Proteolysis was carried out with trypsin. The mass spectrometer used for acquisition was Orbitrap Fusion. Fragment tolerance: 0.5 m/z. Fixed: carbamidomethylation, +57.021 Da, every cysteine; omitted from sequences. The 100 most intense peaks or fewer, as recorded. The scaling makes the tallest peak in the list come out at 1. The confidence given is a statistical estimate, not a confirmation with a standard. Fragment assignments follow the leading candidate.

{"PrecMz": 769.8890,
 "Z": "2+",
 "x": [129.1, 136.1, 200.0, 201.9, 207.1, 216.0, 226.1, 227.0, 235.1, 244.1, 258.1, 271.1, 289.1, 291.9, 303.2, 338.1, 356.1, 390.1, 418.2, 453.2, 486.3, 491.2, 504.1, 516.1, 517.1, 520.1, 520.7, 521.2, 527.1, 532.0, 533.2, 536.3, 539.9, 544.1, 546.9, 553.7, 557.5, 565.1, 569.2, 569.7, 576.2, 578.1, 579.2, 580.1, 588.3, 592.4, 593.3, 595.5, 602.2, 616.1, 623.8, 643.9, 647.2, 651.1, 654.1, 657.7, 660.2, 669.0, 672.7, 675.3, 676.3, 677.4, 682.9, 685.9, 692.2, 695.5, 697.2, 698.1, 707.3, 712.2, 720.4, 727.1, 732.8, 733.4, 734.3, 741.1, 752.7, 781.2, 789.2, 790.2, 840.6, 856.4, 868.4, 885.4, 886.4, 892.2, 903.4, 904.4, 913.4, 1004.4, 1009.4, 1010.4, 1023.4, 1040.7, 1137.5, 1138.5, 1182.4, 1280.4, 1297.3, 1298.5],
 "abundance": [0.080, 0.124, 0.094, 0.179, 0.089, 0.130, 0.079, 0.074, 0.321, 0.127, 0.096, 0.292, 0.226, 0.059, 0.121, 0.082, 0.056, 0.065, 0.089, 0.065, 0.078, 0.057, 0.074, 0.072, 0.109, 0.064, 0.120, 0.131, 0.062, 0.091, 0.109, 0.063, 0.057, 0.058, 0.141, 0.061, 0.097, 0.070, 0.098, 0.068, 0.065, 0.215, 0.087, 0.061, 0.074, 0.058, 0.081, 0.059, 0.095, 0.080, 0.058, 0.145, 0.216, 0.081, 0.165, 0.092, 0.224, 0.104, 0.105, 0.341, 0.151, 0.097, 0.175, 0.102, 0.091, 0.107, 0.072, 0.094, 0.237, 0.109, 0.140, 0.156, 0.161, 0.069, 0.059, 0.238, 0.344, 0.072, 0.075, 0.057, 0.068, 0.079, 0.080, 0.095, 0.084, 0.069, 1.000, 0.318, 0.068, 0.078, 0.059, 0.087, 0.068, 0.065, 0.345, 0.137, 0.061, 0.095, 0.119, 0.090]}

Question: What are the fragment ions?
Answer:
  536.3 y6
  593.3 y7 +G
  707.3 y8 +N
  903.4 y10 +PV
  520.7 y11^2 +H
  1137.5 y12 +P
  201.9 b2 +SN
  289.1 b3 +S
  733.4 b7
  200.0 y2-18
  258.1 y3-17
  1023.4 y11-17
  271.1 b3-18
  904.4 y10+i
  1138.5 y12+i

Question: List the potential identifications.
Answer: SNSIPHPVNGFGGGAK (secure, 99%)

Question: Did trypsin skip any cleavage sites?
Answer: Missed sites: 0.

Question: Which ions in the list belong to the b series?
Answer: b2, b3 and b7.

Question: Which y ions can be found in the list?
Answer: y6, y7, y8, y10, y11 and y12.